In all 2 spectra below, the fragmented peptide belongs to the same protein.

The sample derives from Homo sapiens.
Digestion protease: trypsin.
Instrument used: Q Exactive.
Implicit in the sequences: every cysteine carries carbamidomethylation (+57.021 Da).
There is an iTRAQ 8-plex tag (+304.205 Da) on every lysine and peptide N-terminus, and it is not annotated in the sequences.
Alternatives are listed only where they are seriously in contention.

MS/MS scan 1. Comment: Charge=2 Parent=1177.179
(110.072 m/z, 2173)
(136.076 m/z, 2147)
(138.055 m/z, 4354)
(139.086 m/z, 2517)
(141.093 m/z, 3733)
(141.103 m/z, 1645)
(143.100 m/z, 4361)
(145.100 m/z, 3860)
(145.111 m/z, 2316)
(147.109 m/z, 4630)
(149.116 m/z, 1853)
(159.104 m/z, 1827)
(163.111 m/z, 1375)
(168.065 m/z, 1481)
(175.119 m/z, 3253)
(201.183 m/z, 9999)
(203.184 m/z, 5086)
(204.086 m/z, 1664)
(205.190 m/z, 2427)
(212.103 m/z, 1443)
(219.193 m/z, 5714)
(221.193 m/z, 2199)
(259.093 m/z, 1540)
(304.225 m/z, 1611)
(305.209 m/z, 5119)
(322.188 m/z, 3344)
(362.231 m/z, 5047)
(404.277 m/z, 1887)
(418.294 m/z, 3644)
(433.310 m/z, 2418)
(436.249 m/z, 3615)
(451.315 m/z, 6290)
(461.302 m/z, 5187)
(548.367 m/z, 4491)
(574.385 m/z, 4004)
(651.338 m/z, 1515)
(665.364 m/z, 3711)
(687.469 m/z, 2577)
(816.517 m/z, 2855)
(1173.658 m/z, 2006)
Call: GVLLEIEDLQVNQFK
Assignment confidence: 99%
Not ruled out: none in contention
Ions assigned: {"y1": 451.315, "b1": 362.231, "b2": 461.302, "b3": 574.385, "b4": 687.469, "b5": 816.517, "b8": 1173.658, "a2": 433.310, "tag ion": 305.209}

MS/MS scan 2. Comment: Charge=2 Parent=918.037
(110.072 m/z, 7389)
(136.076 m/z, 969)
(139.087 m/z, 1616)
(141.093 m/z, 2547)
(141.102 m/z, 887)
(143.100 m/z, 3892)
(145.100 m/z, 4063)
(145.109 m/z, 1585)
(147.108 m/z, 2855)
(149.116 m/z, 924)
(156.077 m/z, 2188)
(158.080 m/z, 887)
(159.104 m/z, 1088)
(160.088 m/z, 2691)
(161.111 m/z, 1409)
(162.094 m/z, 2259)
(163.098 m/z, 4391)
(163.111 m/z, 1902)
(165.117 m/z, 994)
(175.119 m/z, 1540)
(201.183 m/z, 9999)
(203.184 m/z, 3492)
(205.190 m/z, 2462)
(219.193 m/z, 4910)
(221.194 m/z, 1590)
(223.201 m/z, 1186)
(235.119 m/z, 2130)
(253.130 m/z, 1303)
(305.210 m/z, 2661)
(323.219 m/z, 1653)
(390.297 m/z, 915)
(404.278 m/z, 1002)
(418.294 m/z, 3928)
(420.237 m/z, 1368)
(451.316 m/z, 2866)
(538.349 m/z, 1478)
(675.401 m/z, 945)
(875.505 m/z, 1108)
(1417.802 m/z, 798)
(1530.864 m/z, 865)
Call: ITLQDVVSHSK
Assignment confidence: 90%
Not ruled out: none in contention
Ions assigned: {"y1": 451.316, "y2": 538.349, "y3": 675.401, "y10": 1417.802, "b1": 418.294, "b5": 875.505, "a1": 390.297, "immonium H": 110.072, "tag ion": 305.210}

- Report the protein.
  Ras GTPase-activating-like protein IQGAP1 (IQGAP1, P46940).